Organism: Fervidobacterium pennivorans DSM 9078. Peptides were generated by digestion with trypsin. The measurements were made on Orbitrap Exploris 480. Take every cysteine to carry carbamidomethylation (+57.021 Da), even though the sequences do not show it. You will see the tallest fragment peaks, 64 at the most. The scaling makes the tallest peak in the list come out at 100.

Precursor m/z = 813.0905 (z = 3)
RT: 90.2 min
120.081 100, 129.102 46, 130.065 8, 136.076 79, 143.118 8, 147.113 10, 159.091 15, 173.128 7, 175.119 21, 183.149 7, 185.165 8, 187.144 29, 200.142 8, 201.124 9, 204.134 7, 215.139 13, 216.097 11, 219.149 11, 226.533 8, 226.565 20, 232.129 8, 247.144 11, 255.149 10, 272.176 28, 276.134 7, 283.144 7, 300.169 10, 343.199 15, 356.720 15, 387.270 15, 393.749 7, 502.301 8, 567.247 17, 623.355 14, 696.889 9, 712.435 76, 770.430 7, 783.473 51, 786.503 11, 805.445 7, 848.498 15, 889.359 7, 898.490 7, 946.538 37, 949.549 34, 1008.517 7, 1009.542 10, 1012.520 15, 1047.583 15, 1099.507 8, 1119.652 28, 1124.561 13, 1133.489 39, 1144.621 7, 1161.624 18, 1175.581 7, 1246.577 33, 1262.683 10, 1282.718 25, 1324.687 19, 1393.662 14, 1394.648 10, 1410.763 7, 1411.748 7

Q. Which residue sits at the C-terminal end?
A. Arginine, R.

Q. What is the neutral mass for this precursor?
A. 2436.250 Da, from (m/z − 1.00728) × 3.

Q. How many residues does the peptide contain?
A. 20 residues.

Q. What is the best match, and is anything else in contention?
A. KFIAYFQNYTNTYAPLDVLR (very high)

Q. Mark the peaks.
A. 120.081 is immonium F, 136.076 is immonium Y, 712.435 is y_6, 783.473 is y_7, 946.538 is y_8, 175.119 is y_1, 1161.624 is y_10, 1012.520 is b_8, 356.720 is y_6(2+), 387.270 is y_3, 1047.583 is y_9, 623.355 is b_5, 216.097 is int. TN, 1262.683 is y_11, 502.301 is y_4, 1175.581 is b_9, 770.430 is b_6, 898.490 is b_7, 276.134 is int. FQ
Likely co-fragmented peptide: TIQYGITGYIILGGR, charge 2, m/z 812.96; its peaks: 215.139 is b_2, 343.199 is b_3, 848.498 is y_8, 949.549 is y_9, 1119.652 is y_11, 1282.718 is y_12